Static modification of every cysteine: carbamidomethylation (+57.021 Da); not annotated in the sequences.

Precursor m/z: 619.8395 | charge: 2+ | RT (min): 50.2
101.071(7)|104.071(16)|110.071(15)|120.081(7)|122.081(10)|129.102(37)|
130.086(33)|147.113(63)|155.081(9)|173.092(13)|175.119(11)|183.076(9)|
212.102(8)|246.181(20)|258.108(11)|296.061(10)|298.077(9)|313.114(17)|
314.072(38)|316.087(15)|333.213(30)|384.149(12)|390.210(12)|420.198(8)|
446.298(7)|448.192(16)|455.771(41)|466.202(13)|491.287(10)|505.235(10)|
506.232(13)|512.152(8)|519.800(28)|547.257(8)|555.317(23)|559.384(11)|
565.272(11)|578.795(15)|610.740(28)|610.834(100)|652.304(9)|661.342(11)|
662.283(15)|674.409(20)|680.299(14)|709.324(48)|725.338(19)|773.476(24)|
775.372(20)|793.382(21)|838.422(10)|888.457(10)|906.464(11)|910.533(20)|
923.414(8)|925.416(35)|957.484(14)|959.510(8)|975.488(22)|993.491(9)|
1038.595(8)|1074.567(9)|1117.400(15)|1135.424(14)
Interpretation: EAGAHVDIISVK - very high, 99%
Modifications: none; Chemical formula: C54H91N15O18; Explained intensity: 61%; Cleavages seen: 11 of 11; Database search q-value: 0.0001; Protein match: DJ-1/PfpI domain-containing protein (AXG93_2841s1030, A0A176WR29); Species: Marchantia polymorpha; Neutral mass: 1237.664 Da; Stretches of unproven order: none
Interpreted peaks:
101.071(7) <n/a>|104.071(16) <n/a>|110.071(15) <H immonium>|120.081(7) <n/a>|122.081(10) <n/a>|129.102(37) <y1-H2O>|
130.086(33) <y1-NH3>|147.113(63) <y1>|155.081(9) <n/a>|173.092(13) <a2>|175.119(11) <n/a>|183.076(9) <b2-H2O>|
212.102(8) <n/a>|246.181(20) <y2>|258.108(11) <b3>|296.061(10) <n/a>|298.077(9) <n/a>|313.114(17) <n/a>|
314.072(38) <n/a>|316.087(15) <n/a>|333.213(30) <y3>|384.149(12) <n/a>|390.210(12) <n/a>|420.198(8) <n/a>|
446.298(7) <y4>|448.192(16) <b5-H2O>|455.771(41) <y8 2+>|466.202(13) <b5>|491.287(10) <y9 2+>|505.235(10) <n/a>|
506.232(13) <n/a>|512.152(8) <n/a>|519.800(28) <y10 2+>|547.257(8) <b6-H2O>|555.317(23) <y11 2+>|559.384(11) <y5>|
565.272(11) <b6>|578.795(15) <n/a>|610.740(28) <n/a>|610.834(100) <parent-H2O 2+>|652.304(9) <a7>|661.342(11) <n/a>|
662.283(15) <b7-H2O>|674.409(20) <y6>|680.299(14) <b7>|709.324(48) <n/a>|725.338(19) <n/a>|773.476(24) <y7>|
775.372(20) <b8-H2O>|793.382(21) <b8>|838.422(10) <n/a>|888.457(10) <b9-H2O>|906.464(11) <b9>|910.533(20) <y8>|
923.414(8) <n/a>|925.416(35) <n/a>|957.484(14) <n/a>|959.510(8) <n/a>|975.488(22) <b10-H2O>|993.491(9) <b10>|
1038.595(8) <y10>|1074.567(9) <n/a>|1117.400(15) <n/a>|1135.424(14) <n/a>

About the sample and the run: Sample organism: Marchantia polymorpha. Sample conditions: run type: fraction series; material: thallus with rhizoids; pooled conditions: Tak-1, Tak-2, Mpfer-1, Mpmri-1; extract: strong cation exchange fractionation; fraction: SCX fraction 6. Digestion: trypsin. Acquisition details: instrument Q Exactive Plus, fragmentation HCD.